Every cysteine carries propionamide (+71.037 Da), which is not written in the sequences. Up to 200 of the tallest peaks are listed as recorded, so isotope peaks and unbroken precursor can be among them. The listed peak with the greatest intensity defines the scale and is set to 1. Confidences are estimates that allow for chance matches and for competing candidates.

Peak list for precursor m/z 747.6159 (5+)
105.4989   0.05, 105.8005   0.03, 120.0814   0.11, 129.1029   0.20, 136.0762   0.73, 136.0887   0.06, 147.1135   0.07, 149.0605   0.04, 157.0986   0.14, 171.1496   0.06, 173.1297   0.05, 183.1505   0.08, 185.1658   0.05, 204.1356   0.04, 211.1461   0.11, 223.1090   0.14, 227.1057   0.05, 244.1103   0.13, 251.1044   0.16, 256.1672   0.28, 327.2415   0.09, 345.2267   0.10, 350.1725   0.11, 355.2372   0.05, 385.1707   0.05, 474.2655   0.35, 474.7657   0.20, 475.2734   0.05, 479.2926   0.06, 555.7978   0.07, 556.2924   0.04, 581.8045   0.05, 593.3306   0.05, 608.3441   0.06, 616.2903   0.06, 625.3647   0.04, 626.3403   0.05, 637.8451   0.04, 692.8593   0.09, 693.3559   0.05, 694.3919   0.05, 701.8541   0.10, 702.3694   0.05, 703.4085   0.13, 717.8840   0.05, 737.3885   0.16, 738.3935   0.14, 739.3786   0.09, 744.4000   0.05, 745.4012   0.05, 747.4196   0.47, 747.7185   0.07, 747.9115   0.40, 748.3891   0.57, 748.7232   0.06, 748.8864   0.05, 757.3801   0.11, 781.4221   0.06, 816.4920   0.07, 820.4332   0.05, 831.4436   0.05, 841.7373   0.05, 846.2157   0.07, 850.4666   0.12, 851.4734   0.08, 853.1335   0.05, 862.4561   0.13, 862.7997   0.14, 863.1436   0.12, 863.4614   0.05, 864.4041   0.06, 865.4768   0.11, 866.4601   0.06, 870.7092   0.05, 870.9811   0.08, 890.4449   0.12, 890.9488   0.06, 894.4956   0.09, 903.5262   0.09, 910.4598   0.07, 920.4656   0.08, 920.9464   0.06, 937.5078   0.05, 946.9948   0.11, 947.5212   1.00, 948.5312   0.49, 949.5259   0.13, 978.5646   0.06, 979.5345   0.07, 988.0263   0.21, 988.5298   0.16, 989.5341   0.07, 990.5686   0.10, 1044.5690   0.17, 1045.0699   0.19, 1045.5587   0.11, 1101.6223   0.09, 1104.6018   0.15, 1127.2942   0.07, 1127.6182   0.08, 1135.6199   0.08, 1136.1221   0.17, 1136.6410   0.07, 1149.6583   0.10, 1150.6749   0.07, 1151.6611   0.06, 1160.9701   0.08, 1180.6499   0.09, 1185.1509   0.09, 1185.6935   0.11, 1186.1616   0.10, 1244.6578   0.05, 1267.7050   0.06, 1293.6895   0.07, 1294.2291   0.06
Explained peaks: y(1) = 147.1135, y(2) = 204.1356, y(4) = 479.2926, y(5) = 608.3441, y(6) = 737.3885, y(7) = 850.4666, y(8) = 947.5212, y(8)++ = 474.2655, y(9)++ = 555.7978, y(18)++ = 988.0263, y(19)++ = 1044.5690, y(23)++ = 1244.6578, y(24)+++ = 862.4561, y(31)+++ = 1127.2942, b(2) = 157.0986, b(3) = 256.1672, b(4) = 355.2372, b(11) = 1149.6583, y(21)-H2O++ = 1135.6199, y(21)-NH3++ = 1136.1221, a(2) = 129.1029, a(4) = 327.2415, int. LP-CO = 183.1505, int. LP = 211.1461, int. PIEEFK = 744.4000, imm(F) = 120.0814, imm(Y) = 136.0762, y(8)++ 13C = 474.7657, y(6) 13C = 738.3935, y(7) 13C = 851.4734, y(8) 13C = 948.5312, y(18)++ 13C = 988.5298, y(19)++ 13C = 1045.0699
Top candidate: VGVVTTTLHQLPE[Methyl]GTVLGVRGPLGNNYPIEEFKGK
Chance of being right: 35%

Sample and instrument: Organism of origin: Desulfofundulus sp. TPOSR. Conditions of this sample: strain: TPOSR (DSM 110707); genome: GCF_011393055.1; material: cells; treatment: lactate (20 mM) as electron donor; time: mid-exponential phase. Digest: trypsin. Which instrument and fragmentation? Orbitrap Exploris 480 and HCD.